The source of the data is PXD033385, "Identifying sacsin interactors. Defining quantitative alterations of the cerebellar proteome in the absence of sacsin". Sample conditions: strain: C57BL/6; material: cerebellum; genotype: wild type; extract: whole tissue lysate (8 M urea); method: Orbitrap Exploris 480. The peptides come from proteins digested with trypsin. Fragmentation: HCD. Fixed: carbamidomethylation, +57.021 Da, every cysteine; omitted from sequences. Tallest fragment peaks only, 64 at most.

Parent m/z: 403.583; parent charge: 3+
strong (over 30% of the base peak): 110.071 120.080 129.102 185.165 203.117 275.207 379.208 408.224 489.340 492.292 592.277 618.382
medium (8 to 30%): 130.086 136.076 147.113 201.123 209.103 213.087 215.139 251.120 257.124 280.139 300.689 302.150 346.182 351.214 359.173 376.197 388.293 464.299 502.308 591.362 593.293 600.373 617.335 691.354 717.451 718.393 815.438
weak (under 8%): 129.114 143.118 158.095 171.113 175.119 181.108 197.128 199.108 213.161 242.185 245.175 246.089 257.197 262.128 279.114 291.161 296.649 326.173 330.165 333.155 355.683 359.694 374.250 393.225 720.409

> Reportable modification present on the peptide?
No, there is none to report.

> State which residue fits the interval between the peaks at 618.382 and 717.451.
They sit 99.069 apart, and that matches valine (V) (residue mass 99.068).

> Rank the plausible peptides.
HAAVLVETIKK
Estimated probability: 99%

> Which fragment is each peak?
immonium H = 110.071; y1-H2O = 129.102; y1-NH3 = 130.086; internal-AV-CO = 143.118; y1 = 147.113; internal-AV = 171.113; a2 = 181.108; internal-VL-CO = 185.165; internal-TI-H2O = 197.128; b2 = 209.103; internal-VL = 213.161; internal-TI = 215.139; internal-IK = 242.185; y4^2+ = 245.175; y2-H2O = 257.197; b3-H2O = 262.128; y2 = 275.207; b3 = 280.139; y5-H2O^2+ = 300.689; internal-VET = 330.165; a4 = 351.214; b4 = 379.208; y3 = 388.293; a5 = 464.299; y4 = 489.340; b5 = 492.292; b6 = 591.362; y5-H2O = 600.373; y5 = 618.382; y6 = 717.451; b7 = 720.409

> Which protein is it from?
CLIP-associating protein 2 (CLASP2, O75122, Homo sapiens), residues 251 to 261; the same sequence is also encoded elsewhere (other genes: 1).